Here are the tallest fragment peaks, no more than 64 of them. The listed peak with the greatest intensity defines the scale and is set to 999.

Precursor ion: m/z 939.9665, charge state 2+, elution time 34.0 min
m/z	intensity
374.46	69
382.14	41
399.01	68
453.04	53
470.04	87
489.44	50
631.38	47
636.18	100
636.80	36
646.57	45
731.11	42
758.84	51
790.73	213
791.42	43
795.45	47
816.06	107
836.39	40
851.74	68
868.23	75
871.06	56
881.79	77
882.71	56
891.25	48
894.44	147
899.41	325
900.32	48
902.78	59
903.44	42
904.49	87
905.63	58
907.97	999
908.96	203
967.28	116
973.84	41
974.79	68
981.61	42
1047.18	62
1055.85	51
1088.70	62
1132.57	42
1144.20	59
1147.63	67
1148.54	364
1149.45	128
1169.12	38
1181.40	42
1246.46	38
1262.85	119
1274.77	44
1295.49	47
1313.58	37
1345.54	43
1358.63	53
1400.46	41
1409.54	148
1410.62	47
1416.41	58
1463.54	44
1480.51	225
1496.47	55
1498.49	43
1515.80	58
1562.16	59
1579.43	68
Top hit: (+57.02)-NQVAM(+15.99)NPTNTVFDAKR (fair)
Measured neutral mass: 1877.918 Da
Peak assignments: 382.14 -> b3-NH3, 399.01 -> b3, 453.04 -> b4-NH3, 470.04 -> b4, 636.18 -> y5, 731.11 -> b6, 790.73 -> y14++, 836.39 -> y7, 1144.20 -> b10, 1148.54 -> y10, 1149.45 -> y10 13C, 1409.54 -> y12, 1410.62 -> y12 13C, 1463.54 -> y13-NH3, 1480.51 -> y13

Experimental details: The sample was taken from Mus musculus. The sample: material: heart ventricle lysate. Protein cleavage by trypsin. Spectra were recorded on LTQ Orbitrap Discovery using CID fragmentation. MS2 resolution: low (0.5 m/z tolerance).